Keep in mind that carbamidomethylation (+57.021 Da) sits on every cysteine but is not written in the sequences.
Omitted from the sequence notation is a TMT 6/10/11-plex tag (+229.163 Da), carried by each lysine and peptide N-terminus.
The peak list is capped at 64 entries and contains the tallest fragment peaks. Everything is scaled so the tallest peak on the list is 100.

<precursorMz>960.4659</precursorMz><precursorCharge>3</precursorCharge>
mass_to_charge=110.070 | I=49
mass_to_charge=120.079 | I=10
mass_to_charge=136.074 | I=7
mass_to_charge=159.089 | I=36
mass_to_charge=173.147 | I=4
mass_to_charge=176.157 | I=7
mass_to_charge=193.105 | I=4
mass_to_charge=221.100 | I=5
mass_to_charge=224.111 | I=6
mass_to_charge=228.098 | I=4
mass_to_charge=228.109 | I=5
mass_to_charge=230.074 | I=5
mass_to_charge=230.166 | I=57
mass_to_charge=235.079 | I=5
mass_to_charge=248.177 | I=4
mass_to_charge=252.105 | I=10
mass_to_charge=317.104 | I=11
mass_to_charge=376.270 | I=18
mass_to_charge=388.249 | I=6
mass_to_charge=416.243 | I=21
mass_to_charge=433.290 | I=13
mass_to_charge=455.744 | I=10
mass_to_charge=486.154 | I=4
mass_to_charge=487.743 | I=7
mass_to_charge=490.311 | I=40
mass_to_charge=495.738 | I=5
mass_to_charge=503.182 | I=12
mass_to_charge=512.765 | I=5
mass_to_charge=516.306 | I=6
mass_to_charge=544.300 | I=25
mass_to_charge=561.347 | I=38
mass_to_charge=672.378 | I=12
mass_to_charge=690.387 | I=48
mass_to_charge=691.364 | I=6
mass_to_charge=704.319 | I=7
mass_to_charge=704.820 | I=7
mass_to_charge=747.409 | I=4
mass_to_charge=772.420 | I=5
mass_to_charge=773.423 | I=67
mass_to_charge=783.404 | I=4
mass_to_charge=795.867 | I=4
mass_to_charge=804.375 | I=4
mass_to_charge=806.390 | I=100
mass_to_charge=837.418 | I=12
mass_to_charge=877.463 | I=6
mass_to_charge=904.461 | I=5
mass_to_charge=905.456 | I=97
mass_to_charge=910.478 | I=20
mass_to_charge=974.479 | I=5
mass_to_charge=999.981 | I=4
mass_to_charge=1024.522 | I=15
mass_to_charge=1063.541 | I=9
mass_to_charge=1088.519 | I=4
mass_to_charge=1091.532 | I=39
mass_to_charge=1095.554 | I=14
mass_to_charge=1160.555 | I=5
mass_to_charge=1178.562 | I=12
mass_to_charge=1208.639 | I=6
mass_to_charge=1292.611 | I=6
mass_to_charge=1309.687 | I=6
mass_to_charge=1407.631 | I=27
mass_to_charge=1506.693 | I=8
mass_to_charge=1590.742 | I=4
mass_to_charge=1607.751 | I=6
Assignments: 376.27: y1 +K, 433.29: y2 +G, 490.31: y3 +G, 561.35: y4 +A, 690.39: y5 +E, 837.42: y6 +M[Oxidation], 974.48: y7 +H, 487.74: y7^2+, 1088.52: y8 +N, 416.24: b1 +W, 544.30: b2 +Q, 691.36: b3 +F, 806.39: b4 +D, 905.46: b5 +V, 1091.53: b6 +W, 1178.56: b7 +S, 1292.61: b8 +N, 1407.63: b9 +D, 1506.69: b10 +V, 1607.75: b11 +T, 672.38: y5-18, 773.42: y6-64, 910.48: y7-64, 455.74: y7-64^2+, 1024.52: y8-64, 1095.55: y9-64, 1208.64: y10-64, 1309.69: y11-64, 1160.56: b7-18, 388.25: a1, 516.31: a2, 877.46: a5, 1063.54: a6, 224.11: internal NH-28, 230.07: internal ND, 252.11: internal NH, 317.10: internal SND, 503.18: internal WSND, 110.07: imm H, 120.08: imm F, 159.09: imm W, 230.17: intact tag
Call: WQFDVWSNDVTLANHM[Oxidation]EAGGK - 99%
Modifications: oxidation on M16 | Precursor mass error: -12.3 ppm | Share of listed intensity explained: 89% | Bond coverage: 19 of 20 | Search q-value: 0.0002 | Source protein: Adenylate cyclase type 5 (Adcy5, P84309) | Position in protein: 581-601 | Organism: Mus musculus | Neutral mass: 2878.376 Da

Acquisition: Origin (species): Mus musculus. Digest: trypsin. For these measurements the instrument was Orbitrap Exploris 240 and fragmentation was done by HCD.